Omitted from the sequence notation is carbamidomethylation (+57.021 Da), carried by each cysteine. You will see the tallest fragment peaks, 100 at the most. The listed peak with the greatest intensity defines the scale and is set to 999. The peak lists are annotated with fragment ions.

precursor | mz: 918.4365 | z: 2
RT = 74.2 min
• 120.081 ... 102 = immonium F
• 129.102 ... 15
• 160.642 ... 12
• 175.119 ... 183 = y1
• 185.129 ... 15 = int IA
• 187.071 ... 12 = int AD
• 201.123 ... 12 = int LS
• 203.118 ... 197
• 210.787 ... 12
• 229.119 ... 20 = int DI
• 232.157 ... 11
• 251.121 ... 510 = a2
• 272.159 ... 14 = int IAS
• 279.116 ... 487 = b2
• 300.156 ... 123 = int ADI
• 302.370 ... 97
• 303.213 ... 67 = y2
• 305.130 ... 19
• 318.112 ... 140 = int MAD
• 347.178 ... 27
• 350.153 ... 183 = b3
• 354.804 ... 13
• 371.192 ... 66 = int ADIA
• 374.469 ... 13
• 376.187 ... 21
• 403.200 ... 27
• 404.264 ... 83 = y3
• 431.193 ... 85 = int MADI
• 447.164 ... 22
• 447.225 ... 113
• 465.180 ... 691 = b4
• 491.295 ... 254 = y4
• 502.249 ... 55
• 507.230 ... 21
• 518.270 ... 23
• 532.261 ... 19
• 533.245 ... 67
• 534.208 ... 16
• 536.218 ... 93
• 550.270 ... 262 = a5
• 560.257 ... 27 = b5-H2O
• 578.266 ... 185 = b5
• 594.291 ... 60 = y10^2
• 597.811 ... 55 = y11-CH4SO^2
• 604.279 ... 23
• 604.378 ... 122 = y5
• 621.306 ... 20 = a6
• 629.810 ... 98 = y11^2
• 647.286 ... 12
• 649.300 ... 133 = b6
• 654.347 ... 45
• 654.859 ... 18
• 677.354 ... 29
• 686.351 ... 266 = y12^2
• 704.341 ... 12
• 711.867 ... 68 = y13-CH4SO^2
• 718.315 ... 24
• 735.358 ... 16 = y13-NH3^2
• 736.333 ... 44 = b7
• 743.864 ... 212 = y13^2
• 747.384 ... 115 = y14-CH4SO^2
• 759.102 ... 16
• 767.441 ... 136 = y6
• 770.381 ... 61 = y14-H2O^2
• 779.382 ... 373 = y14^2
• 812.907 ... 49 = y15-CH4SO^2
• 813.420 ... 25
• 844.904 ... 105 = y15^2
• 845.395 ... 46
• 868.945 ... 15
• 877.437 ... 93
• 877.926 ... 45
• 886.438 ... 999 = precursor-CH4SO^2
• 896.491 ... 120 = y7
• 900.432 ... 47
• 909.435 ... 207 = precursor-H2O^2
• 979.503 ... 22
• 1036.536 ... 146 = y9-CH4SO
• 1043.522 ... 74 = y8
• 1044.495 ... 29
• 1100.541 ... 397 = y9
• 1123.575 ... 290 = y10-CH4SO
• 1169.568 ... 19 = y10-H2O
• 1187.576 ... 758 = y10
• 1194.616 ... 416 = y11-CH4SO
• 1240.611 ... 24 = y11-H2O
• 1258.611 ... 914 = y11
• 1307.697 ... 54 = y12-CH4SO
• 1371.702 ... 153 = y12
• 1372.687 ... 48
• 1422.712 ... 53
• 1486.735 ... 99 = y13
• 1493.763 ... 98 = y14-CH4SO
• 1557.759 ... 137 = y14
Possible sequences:
1. FMADIASGM(+15.99)EYLSTKR [0.99]
Calculated mass: 1834.8594 Da; Mass error: -0.5 ppm; Matched intensity: 87%; Backbone bonds with an ion: 15 of 15; Protein match: Tyrosine-protein kinase receptor UFO (AXL, P30530); Residues: 652-667; Organism: Homo sapiens; Neutral mass: 1834.858 Da

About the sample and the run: The sample was obtained from Homo sapiens. Conditions of this sample: material: cultured breast cancer cells. The peptides result from digestion with trypsin. The fragmentation method was HCD.